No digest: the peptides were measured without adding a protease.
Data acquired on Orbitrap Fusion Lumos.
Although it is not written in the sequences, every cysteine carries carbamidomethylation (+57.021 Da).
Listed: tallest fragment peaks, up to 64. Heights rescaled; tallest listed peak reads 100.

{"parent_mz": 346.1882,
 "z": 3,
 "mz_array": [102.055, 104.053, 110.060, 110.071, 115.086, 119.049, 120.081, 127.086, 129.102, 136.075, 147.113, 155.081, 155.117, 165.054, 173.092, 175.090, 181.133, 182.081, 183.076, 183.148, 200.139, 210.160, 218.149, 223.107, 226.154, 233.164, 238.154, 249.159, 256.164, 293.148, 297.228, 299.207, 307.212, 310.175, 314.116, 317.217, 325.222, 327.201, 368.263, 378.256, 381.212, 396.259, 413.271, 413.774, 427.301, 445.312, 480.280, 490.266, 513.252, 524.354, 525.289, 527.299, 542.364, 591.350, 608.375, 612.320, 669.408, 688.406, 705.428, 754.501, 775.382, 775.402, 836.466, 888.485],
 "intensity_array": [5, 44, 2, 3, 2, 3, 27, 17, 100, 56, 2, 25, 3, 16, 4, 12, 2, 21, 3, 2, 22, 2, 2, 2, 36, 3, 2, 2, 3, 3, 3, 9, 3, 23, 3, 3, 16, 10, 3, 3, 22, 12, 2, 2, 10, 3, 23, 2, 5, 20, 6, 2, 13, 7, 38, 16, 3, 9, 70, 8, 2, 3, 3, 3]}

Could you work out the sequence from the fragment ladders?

For precursor m/z 346.1882 and charge 3+: neutral mass 1035.543 Da.

y-ion series, C-terminus onward, starting at 19.018 (water plus a proton):
y1 182.081: +163.063 = Y
y2 310.175: +128.094 = K
y3 381.212: +71.037 = A
y4 480.280: +99.068 = V
y5 608.375: +128.095 = K
y6 705.428: +97.053 = P
y7 836.466: +131.038 = M
Delta (MH+ - last y): 200.08 = a gap, perhaps A + E

Combined: <gap 200.08>MPKVAKY. These steps give only the mass of each gap.

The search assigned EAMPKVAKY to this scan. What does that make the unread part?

200.08 = EA (calculated 200.080)
The peptide's calculated mass is 1035.542 Da.

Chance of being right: 0.99
Identified fragments:
| m/z | ion |
|---|---|
| 102.055 | a1 |
| 104.053 | imm(M) |
| 136.075 | imm(Y) |
| 173.092 | a2 |
| 182.081 | y1 |
| 183.076 | b2-H2O |
| 200.139 | AK internal |
| 226.154 | PK internal |
| 293.148 | y2-NH3 |
| 299.207 | KVA internal |
| 310.175 | y2 |
| 314.116 | b3-H2O |
| 325.222 | PKV internal |
| 381.212 | y3 |
| 396.259 | PKVA internal |
| 427.301 | KVAK internal |
| 480.280 | y4 |
| 524.354 | PKVAK internal |
| 591.350 | y5-NH3 |
| 608.375 | y5 |
| 688.406 | y6-NH3 |
| 705.428 | y6 |
| 836.466 | y7 |